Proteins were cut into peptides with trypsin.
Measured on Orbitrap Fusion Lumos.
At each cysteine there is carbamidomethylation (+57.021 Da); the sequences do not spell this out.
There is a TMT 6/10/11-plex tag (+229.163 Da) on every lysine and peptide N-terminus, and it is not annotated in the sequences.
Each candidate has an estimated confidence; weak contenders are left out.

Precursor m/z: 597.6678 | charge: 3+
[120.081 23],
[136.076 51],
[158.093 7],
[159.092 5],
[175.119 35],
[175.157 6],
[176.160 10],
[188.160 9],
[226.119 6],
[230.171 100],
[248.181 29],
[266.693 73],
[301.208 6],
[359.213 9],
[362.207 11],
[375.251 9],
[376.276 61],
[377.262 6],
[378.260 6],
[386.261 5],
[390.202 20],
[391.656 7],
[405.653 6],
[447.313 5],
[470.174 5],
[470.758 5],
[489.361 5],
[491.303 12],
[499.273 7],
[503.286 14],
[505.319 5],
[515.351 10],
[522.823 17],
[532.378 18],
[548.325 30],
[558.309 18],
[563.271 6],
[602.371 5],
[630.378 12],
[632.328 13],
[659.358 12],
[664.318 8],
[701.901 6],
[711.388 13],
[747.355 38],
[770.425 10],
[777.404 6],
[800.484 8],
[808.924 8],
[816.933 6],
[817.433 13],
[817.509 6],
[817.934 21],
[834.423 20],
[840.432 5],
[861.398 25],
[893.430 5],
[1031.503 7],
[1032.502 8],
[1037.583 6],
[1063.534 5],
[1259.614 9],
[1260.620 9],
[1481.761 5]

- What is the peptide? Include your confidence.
  1. CLEDNLGIDKR | almost certain, 99%

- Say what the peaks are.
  [(175.119, "y1"), (532.378, "y2"), (266.693, "y2 2+"), (817.509, "y5"), (522.823, "y7 2+"), (390.202, "b1"), (503.286, "b2"), (632.328, "b3"), (747.355, "b4"), (861.398, "b5"), (1031.503, "b7"), (1259.614, "b9"), (158.093, "y1-NH3"), (515.351, "y2-NH3"), (630.378, "y3-NH3"), (800.484, "y5-NH3"), (362.207, "a1"), (230.171, "intact tag"), (1032.502, "b7 isotope"), (1260.620, "b9 isotope")]

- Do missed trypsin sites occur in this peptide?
  1 found, after K10.

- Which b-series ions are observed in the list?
  b1, b2, b3, b4, b5, b7 and b9.